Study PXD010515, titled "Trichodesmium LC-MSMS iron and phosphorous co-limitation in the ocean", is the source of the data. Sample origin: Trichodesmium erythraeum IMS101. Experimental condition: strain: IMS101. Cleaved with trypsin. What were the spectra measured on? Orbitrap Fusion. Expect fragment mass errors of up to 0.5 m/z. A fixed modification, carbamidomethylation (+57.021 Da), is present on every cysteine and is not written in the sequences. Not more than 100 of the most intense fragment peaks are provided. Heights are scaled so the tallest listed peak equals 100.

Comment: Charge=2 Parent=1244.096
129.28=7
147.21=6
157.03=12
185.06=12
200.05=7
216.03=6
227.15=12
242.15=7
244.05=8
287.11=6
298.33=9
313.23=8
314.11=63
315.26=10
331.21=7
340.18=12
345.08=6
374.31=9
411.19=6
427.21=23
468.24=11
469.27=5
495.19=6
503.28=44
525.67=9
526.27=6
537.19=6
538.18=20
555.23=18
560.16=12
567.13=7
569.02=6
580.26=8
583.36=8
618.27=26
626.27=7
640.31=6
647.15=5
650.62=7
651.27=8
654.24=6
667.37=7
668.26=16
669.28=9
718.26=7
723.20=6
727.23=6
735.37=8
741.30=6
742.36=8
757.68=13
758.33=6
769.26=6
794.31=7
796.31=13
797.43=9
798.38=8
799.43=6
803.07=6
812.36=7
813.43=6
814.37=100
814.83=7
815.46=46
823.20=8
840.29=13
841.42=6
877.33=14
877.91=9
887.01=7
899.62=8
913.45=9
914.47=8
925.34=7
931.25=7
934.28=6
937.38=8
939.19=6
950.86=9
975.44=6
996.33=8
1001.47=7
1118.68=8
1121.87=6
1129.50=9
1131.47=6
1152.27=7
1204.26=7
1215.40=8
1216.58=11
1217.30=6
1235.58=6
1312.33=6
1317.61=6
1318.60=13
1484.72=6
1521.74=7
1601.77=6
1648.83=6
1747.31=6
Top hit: SPEIQADVDSQTSSEVPVDENLK - 99%
Explained intensity: 42%; Bond coverage: 16 of 22; Protein: Tetratricopeptide TPR_2 (Tery_3314, Q10ZA6); Protein's organism: Trichodesmium erythraeum; Precursor neutral mass: 2486.177 Da; Order not fixed by the main ion series: S1-P2, D9-Q11, S14-E15, P17-V18, N21-L22
Fragment annotation: 814.37 (y7), 314.11 (b3), 503.28 (y4), 618.27 (y5), 427.21 (b4), 538.18 (b5-NH3), 555.23 (b5), 840.29 (b8), 796.31 (y7-H2O), 157.03 (a2), 185.06 (b2), 1216.58 (y11), 1129.50 (y10), 913.45 (y8), 374.31 (y3), 937.38 (b9-H2O), 812.36 (a8), 626.27 (b6), 242.15 (y2-H2O), 741.30 (b7), 147.21 (y1), 1317.61 (y12), 841.42 (b8 13C), 537.19 (b5-H2O)